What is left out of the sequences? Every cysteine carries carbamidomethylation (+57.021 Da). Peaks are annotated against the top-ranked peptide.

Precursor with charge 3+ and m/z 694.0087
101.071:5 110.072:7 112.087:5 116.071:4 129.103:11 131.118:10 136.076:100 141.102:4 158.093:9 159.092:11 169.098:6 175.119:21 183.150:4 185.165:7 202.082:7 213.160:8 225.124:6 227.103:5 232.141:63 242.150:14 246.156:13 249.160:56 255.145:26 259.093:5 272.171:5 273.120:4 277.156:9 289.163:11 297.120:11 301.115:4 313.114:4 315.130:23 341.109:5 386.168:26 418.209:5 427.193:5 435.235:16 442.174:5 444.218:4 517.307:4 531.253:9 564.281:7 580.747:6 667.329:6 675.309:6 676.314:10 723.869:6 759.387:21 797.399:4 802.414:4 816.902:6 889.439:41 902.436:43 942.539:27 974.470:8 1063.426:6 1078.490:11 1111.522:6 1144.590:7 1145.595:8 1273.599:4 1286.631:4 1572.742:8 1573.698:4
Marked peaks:
136.076 → Imm-Y
232.141 → y2
249.160 → a2
902.436 → y17++
175.119 → y1
759.387 → y14++
1078.490 → y10
277.156 → b2
158.093 → y1-NH3
531.253 → y5
213.160 → internal LV
185.165 → internal LV-CO
816.902 → y15++
723.869 → y13++
667.329 → y12++
427.193 → y4-NH3
112.087 → Imm-R-NH3
444.218 → y4
301.115 → internal NDA
Top candidate: YLGNDALVRPGTYESPDGR, probability 99%
Molecular formula: C90H138N26O31 | Theoretical neutral mass: 2079.0021 Da | Mass error: +1.0 ppm | Share of listed intensity explained: 49% | Backbone bonds with an ion: 10 of 18 | Measured neutral mass: 2079.004 Da

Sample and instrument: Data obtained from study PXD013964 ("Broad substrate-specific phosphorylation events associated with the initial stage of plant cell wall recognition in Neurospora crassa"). Sample origin: Neurospora crassa. Sample conditions: strain: FGSC 2489; genotype: wild type; medium: Vogel's salts, pre-grown on 2% sucrose; treatment: D-galacturonic acid + L-rhamnose; dose: 1 mM each; time: 2 minute. Digestion enzyme: trypsin. Tandem mass spectra were obtained on Q Exactive.